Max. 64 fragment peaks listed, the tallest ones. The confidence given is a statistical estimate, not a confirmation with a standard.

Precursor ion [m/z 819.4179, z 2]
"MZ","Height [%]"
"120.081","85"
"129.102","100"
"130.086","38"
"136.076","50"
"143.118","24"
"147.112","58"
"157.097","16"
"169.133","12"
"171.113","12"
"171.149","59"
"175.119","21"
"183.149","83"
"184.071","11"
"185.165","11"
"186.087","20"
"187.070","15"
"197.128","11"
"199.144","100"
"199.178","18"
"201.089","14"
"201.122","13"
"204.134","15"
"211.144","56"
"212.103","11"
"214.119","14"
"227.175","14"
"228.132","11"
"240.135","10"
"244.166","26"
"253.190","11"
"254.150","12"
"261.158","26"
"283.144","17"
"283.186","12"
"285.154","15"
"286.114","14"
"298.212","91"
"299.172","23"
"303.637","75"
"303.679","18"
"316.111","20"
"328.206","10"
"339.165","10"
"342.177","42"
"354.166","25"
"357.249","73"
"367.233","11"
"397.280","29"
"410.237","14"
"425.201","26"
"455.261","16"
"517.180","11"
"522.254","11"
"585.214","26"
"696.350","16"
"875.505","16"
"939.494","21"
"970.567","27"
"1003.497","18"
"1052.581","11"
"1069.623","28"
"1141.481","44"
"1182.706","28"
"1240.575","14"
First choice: (-17.03)-QLEAPLPPM(+15.99)M(+15.99)ASLPK (prob. 99%)
Precursor error: +0.5 ppm | Intensity explained: 23% | Bond coverage: 7 of 14 | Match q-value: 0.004 | Observed mass: 1636.821 Da | Order taken from the database: Q1-E3, P7-S12
Fragment ions:
y1-H2O 129.102
y3 357.249
y1 147.112
y1-NH3 130.086
b4 425.201
y2 244.166
b3 354.166
y9-CH4SO 939.494
y9 1003.497
y10-CH4SO 1052.581
a2 197.128
b5 522.254
Another precursor seems to contribute: GVQGIIVVNTEGIPIK [z=2] - b2 157.097, b3 285.154, b4 342.177, b5 455.261, y10 1069.623, y11 1182.706

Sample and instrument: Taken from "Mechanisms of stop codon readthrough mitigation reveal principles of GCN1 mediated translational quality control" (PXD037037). The study covers Caenorhabditis elegans and Homo sapiens. Digest: trypsin. Instrument used: Q Exactive HF. Fragmentation used: HCD.